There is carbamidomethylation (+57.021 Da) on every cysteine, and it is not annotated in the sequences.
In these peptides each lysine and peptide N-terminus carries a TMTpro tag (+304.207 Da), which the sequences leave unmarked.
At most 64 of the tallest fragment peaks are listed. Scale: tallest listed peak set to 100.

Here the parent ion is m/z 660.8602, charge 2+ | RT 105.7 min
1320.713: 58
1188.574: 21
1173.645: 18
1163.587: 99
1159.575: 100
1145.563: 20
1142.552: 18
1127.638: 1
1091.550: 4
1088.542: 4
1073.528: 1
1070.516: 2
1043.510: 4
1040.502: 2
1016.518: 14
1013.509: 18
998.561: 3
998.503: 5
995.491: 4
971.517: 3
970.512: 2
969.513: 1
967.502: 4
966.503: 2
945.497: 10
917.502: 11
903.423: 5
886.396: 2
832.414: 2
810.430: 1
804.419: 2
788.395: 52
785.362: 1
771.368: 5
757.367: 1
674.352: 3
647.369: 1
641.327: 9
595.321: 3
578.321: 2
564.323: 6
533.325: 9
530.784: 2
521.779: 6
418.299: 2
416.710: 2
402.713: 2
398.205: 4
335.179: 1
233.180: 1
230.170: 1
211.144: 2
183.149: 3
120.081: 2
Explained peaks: none made
Proposed peptide: unidentified
Neutral mass: 1319.706 Da

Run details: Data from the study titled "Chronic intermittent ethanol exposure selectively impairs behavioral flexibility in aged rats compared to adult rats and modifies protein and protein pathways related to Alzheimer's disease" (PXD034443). Source organism: Rattus norvegicus. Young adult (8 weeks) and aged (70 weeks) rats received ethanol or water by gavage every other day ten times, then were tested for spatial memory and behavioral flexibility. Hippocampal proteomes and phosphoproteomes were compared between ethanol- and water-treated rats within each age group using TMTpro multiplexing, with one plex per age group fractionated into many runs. Sample conditions: material: hippocampus; time: aged (70 weeks old at start); tmt mix: ethanol gavage and water gavage rats; fraction: 8. Proteins were cut into peptides with trypsin. The measurements were made on Q Exactive HF.